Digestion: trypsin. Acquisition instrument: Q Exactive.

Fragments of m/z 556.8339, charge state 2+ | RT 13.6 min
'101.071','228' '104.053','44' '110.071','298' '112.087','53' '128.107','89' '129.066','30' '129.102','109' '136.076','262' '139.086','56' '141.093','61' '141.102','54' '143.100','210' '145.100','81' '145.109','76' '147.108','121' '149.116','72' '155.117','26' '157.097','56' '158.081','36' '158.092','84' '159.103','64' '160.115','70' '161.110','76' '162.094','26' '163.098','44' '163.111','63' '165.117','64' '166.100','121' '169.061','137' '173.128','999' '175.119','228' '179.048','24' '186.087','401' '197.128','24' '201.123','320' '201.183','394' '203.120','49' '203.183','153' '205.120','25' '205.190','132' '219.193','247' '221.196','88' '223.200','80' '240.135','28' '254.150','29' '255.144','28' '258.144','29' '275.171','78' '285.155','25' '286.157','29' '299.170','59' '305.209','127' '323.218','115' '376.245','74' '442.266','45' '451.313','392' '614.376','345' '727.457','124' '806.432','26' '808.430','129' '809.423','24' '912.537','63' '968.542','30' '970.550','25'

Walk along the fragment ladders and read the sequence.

Precursor m/z 556.8339, charge 2+, neutral mass 1111.653 Da.

y ladder as read from the C-terminus, with water plus a proton (19.018) as the base:
y1 451.313: +432.295 = K(+304.21)
y2 614.376: +163.063 = Y
y3 727.457: +113.081 = L/I
y5 912.537: +185.080 = maybe A + N, or G + Q; order not shown
The whole peptide (MH+) lies 200.12 above the last y ion, matching maybe L/I + S, or T + V; order not shown

The b ions, taken from the N-terminus, build up from a proton (1.007):
b2 201.123: +200.116 = maybe L/I + S, or T + V; order not shown
b3 258.144: +57.021 = G

Given the precursor mass, the b ion at 258.144 and the y ion at 727.457 break bonds that are 128.07 apart: Q

What the steps support is {200.116}GQLYK[iTRAQ8plex]; they leave the rest open. Leu and Ile weigh the same, so both are written L.

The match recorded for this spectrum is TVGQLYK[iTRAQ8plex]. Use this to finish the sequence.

200.116 Da is TV, whose residues add up to 200.116.
The whole peptide comes to 1111.654 Da, against 1111.653 measured.

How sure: fairly high
Assignments: 101.071 Imm-Q, 136.076 Imm-Y, 173.128 a2, 201.123 b2, 240.135 b3-H2O, 258.144 b3, 285.155 internal-VGQ, 299.170 internal-GQL, 305.209 tag ion, 451.313 y1, 614.376 y2, 727.457 y3, 912.537 y5